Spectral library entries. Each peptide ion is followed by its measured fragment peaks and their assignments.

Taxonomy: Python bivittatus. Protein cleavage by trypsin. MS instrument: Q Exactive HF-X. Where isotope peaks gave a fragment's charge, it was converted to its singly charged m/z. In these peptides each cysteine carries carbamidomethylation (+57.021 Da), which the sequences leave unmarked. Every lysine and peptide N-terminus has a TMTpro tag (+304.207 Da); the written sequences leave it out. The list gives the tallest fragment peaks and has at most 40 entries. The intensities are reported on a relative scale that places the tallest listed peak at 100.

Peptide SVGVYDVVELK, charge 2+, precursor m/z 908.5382
	1660.947 = 60
	1655.933 = 34
	1366.762 = 11
	1326.765 = 10
	1253.676 = 24
	1169.676 = 11 (y7)
	1123.634 = 16 (b8)
	1024.563 = 23 (b7)
	1006.612 = 8 (y6)
	926.498 = 24
	925.495 = 20 (b6)
	891.584 = 12 (y5)
	891.517 = 22
	877.030 = 9
	852.515 = 36
	834.505 = 28
	824.520 = 26
	792.514 = 18 (y4)
	705.447 = 39
	693.446 = 21 (y3)
	687.436 = 20
	647.405 = 21 (b4)
	618.413 = 44
	564.404 = 21 (y2)
	548.337 = 14 (b3)
	522.358 = 14
	517.367 = 52
	491.315 = 12 (b2)
	451.320 = 65 (y1)
	418.298 = 10
	404.283 = 100
	392.247 = 19 (b1)
	388.290 = 13
	376.288 = 32
	323.225 = 17
	305.214 = 45 (intact tag)
	233.180 = 16
	230.170 = 39
	120.081 = 10
	110.072 = 18
Conf.: confident, 99%

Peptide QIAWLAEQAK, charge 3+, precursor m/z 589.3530
	987.595 = 9 (b6)
	916.558 = 20 (b5)
	850.496 = 11 (y5)
	807.498 = 9
	803.474 = 86 (b4)
	789.487 = 17
	788.484 = 7
	787.501 = 6
	779.458 = 10 (y4)
	775.479 = 13 (a4)
	773.485 = 27
	720.465 = 6
	716.463 = 9
	702.455 = 7
	650.416 = 15 (y3)
	633.389 = 12 (y3-NH3)
	632.406 = 10 (y3-H2O)
	617.394 = 100 (b3)
	602.420 = 17
	600.404 = 7
	565.364 = 28
	546.358 = 29 (b2)
	522.358 = 45 (y2)
	519.347 = 17
	489.336 = 20
	451.320 = 57 (y1)
	433.273 = 21 (b1)
	418.299 = 8
	388.288 = 8
	387.244 = 8
	376.252 = 10
	305.215 = 10 (intact tag)
	258.109 = 13 (internal EQ)
	240.098 = 12 (internal EQ-H2O)
	230.170 = 7
	201.087 = 9 (internal AE)
	187.087 = 9
	173.129 = 6
	173.092 = 6 (internal AE-CO)
	159.092 = 53 (Imm-W)
Conf.: confident, 99%

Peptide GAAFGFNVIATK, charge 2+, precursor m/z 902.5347
	1805.053 = 100
	1741.022 = 78
	1698.005 = 22
	1647.931 = 68
	1643.911 = 44
	1582.895 = 34
	1579.883 = 40
	1253.699 = 13
	1219.673 = 15
	1181.664 = 19 (b9)
	1095.601 = 14
	1068.580 = 30 (b8)
	1020.604 = 13
	970.514 = 17
	908.525 = 21
	907.521 = 15
	833.506 = 16
	736.488 = 18 (y4)
	708.400 = 12 (b5)
	694.409 = 18
	651.379 = 17 (b4)
	645.426 = 25
	637.384 = 14
	623.407 = 28 (y3)
	552.368 = 33 (y2)
	547.342 = 12
	532.343 = 41
	522.357 = 40
	504.311 = 22 (b3)
	451.320 = 64 (y1)
	434.257 = 18
	433.273 = 14 (b2)
	404.283 = 47
	388.288 = 12
	376.288 = 23
	362.236 = 12 (b1)
	323.225 = 22
	305.214 = 43 (intact tag)
	233.180 = 27
	230.170 = 45
Conf.: confident, 99%